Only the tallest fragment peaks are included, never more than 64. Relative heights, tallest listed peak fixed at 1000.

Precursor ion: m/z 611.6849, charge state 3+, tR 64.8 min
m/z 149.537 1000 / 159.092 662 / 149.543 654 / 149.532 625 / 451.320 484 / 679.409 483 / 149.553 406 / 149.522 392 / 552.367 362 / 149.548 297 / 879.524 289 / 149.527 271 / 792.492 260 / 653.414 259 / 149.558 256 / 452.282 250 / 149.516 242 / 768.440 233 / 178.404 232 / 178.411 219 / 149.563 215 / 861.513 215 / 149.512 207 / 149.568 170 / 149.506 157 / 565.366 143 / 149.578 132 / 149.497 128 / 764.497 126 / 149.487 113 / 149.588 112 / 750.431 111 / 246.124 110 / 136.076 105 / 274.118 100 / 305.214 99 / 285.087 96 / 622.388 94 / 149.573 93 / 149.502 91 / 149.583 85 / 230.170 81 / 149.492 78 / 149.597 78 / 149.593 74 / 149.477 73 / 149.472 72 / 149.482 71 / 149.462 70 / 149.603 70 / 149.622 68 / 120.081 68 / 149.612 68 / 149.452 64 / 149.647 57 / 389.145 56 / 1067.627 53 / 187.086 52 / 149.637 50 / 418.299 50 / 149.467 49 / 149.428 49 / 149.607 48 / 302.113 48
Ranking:
  [TMTpro]-FIGGLSWDTTK[TMTpro]: 99%
Modified residues: a TMTpro tag on the N-terminus and a TMTpro tag on K11; Formula: C73[13C]14H135N15[15N]4O23; Monoisotopic mass: 1832.0329 Da; Bond coverage: 10 of 10; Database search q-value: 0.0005; Protein: Heterogeneous nuclear ribonucleoprotein D0 (HNRNPD, Q14103); Location: 100-110; Neutral mass: 1832.033 Da; Cleavage: one end was not made by the enzyme; Order not fixed by the main ion series: none
Identified fragments: y1 = 451.320, y2 = 552.367, y3 = 653.414, y4 = 768.440, b1 = 452.282, b2 = 565.366, b3 = 622.388, b4 = 679.409, b5 = 792.492, b6 = 879.524, y4-H2O = 750.431, b6-H2O = 861.513, a5 = 764.497, internal-SWD = 389.145, F immonium = 120.081, W immonium = 159.092, intact tag = 305.214

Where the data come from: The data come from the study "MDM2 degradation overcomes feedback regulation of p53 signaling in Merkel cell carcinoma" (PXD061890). Source species: Homo sapiens. Enzyme: trypsin. Spectra were recorded on Orbitrap Fusion Lumos using HCD fragmentation.